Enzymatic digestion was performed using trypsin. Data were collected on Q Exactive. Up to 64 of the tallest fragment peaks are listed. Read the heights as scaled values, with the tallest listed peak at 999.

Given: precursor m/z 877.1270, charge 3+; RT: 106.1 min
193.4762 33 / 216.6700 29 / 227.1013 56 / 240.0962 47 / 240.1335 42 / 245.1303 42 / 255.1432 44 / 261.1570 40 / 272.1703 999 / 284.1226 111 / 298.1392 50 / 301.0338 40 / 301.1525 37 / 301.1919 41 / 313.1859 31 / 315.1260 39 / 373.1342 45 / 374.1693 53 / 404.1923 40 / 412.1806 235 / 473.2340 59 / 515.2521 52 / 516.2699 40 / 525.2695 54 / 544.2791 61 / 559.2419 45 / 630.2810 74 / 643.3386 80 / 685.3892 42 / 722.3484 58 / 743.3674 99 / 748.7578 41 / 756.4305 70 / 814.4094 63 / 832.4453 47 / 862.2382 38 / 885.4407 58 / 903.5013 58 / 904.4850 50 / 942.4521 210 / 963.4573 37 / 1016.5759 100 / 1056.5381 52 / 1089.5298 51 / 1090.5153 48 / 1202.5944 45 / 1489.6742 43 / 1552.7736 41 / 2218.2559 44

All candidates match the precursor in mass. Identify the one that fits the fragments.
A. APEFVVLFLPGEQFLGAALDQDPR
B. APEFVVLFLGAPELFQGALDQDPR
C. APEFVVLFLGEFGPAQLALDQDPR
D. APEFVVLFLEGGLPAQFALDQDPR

Result: A, APEFVVLFLPGEQFLGAALDQDPR. Matching b and y ions: 14 for A, 11 for B, 11 for C and 12 for D.

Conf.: confident
Identified fragments: 272.1703 y2, 412.1806 int. PGEQ, 942.4521 y9, 284.1226 int. PGE, 1016.5759 b9, 743.3674 y6, 643.3386 b6, 630.2810 y5, 756.4305 b7, 814.4094 y7, 544.2791 b5, 473.2340 int. PEFV, 903.5013 b8, 885.4407 y8, 227.1013 int. PE, 374.1693 int. PEF, 515.2521 y4, 298.1392 b3, 1202.5944 y11, 255.1432 y2-NH3, 685.3892 int. PEFVVL, 261.1570 int. LF, 315.1260 int. GEQ, 313.1859 int. LGAA